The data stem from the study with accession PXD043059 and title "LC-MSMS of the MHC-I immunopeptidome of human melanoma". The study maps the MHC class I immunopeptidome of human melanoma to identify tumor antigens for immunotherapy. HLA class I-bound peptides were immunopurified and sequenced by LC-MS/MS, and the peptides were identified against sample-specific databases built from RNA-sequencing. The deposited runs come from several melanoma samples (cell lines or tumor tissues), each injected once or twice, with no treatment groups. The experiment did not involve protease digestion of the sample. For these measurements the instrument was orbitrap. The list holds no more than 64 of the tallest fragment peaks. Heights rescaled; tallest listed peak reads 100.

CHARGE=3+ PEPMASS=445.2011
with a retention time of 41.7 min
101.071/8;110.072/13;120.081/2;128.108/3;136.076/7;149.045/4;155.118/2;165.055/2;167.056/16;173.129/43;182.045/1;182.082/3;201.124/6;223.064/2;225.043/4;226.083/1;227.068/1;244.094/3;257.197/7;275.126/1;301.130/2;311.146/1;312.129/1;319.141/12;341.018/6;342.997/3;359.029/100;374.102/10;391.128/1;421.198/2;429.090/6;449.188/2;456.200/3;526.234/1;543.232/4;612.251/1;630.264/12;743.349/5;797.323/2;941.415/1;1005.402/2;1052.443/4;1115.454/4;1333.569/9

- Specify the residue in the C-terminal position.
  It is tyrosine (Y).

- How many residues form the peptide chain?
  A total of 11 residues.

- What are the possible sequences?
  TVQDM[+15.9949]LSSHHY
Estimated probability: 99%

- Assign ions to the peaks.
  y1 182.082
y2 319.141
y3 456.200
y4 543.232
y5 630.264
y6 743.349
y8 1005.402
b2 201.124
y2-H2O 301.130
y5-H2O 612.251
y8-CH4SO 941.415
y9-H2O 1115.454
a2 173.129
internal SSH 312.129
internal QDM[+15.9949] 391.128
internal SSHH 449.188
Q immonium 101.071
H immonium 110.072
Y immonium 136.076

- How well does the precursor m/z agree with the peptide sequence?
  Computed m/z 445.1996, giving +3.5 ppm error.

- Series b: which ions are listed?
  b2.

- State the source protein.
  Target of rapamycin complex 2 subunit MAPKAP1 (MAPKAP1, Q9BPZ7), residues 373 to 383.

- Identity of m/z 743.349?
  m/z 743.349, ion y6, the last 6 residues (LSSHHY), charge 1+.